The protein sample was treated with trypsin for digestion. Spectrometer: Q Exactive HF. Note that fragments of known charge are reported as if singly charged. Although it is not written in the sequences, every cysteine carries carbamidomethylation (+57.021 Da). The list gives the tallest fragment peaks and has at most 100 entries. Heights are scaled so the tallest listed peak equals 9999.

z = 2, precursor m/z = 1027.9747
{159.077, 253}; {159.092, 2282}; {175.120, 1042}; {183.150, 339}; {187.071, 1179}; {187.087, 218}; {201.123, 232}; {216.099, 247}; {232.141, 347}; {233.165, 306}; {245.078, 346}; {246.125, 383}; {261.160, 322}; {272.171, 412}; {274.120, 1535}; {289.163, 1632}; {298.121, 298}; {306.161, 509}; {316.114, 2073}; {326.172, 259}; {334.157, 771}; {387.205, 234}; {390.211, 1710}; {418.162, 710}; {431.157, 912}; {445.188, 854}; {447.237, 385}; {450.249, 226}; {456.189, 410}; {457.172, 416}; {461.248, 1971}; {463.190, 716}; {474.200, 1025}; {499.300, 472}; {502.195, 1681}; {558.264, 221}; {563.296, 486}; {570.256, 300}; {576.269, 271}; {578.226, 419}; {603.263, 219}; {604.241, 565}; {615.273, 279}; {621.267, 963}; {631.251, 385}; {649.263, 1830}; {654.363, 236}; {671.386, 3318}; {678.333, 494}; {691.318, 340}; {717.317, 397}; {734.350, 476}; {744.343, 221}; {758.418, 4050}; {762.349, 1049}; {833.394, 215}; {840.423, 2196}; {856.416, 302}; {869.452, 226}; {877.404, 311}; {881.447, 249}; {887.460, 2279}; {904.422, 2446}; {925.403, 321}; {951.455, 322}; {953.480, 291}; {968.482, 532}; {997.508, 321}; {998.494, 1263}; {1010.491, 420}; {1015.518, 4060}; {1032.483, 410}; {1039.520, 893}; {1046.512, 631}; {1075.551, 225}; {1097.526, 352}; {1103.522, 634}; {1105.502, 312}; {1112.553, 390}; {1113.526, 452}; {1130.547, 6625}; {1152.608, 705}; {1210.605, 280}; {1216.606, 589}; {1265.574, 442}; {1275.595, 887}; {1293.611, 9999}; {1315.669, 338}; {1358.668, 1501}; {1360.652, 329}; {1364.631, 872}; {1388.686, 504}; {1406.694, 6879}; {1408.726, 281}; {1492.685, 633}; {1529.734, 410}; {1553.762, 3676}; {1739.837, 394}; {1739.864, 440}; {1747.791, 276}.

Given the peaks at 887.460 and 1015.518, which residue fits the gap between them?
For a gap of 128.058, the match is glutamine (Q), with residue mass 128.059.

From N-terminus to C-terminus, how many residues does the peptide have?
Number of residues: 18.

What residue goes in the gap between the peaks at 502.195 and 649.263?
Observed 147.068, residue mass 147.068, matched to phenylalanine (F).

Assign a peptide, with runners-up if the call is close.
ADEWFLYDQESPIATGGR [0.99]

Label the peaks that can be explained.
a2+ 159.077, immonium W 159.092, y1+ 175.120, b2+ 187.071, internal TGG 216.099, y2+ 232.141, internal FL-CO 233.165, internal DE 245.078, internal FL 261.160, y3+ 289.163, internal WF-CO 306.161, b3+ 316.114, internal WF 334.157, y4+ 390.211, internal DEW 431.157, y5+ 461.248, a4+ 474.200, b4+ 502.195, internal DEWF 578.226, a5+ 621.267, b5-H2O+ 631.251, b5+ 649.263, y7-NH3+ 654.363, y7+ 671.386, a6+ 734.350, b6-H2O+ 744.343, y8+ 758.418, b6+ 762.349, y9-H2O+ 869.452, y9+ 887.460, b7+ 925.403, y10-H2O+ 997.508, y10-NH3+ 998.494, y10+ 1015.518, y11-NH3+ 1113.526, y11+ 1130.547, y12-H2O+ 1275.595, y12+ 1293.611, y13-H2O+ 1388.686, y13+ 1406.694, y14+ 1553.762, y15+ 1739.837

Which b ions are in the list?
b2, b3, b4, b5, b6 and b7.

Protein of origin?
Acyl-CoA thioesterase 2 (tesB1, A0ABY3YVN0), residues 243 to 260.

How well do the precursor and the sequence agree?
m/z (calc) = 1027.9763; error = -1.6 ppm.